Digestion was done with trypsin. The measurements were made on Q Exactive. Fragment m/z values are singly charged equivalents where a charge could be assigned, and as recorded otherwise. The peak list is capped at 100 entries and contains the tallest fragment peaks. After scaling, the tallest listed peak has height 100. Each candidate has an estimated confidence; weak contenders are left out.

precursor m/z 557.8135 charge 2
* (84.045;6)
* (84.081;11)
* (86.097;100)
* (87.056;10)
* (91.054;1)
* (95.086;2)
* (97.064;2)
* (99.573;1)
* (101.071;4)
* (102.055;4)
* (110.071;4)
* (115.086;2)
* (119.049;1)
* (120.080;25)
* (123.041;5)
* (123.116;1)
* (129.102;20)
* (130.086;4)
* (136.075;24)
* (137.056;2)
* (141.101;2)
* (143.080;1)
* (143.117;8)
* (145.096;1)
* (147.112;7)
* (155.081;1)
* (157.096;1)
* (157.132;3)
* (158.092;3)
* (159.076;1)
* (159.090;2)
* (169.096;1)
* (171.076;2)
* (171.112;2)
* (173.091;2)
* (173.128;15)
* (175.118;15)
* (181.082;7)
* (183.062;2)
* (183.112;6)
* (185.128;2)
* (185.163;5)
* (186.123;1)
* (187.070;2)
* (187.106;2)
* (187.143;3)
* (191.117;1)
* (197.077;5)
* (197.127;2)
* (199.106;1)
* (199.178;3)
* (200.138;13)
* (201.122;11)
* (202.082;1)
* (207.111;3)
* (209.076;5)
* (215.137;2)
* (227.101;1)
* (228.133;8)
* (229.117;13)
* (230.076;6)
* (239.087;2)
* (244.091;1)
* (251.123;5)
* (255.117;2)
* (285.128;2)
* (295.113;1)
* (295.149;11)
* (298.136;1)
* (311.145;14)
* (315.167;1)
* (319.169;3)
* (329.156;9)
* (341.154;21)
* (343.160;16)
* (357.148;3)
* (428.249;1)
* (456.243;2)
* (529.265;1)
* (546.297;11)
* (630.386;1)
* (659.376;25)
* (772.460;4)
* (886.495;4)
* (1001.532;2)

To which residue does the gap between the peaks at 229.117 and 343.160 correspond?
Here the gap is 114.043, a match for asparagine (N) with its residue mass of 114.043.

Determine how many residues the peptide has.
10 residues in total.

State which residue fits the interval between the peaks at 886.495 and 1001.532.
They sit 115.037 apart, and that matches aspartate (D) (residue mass 115.027).

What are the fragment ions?
175.118: y1 +R, 319.169: y3 +SG, 546.297: y5 +NI, 659.376: y6 +I, 772.460: y7 +I, 886.495: y8 +N, 1001.532: y9 +D, 229.117: b2 +ID, 343.160: b3 +N, 456.243: b4 +I, 158.092: y1-NH3, 529.265: y5-NH3, 201.122: a2, 315.167: a3, 428.249: a4, 86.097: immonium L/I, 87.056: immonium N

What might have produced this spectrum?
* IDNIINISGR 0.99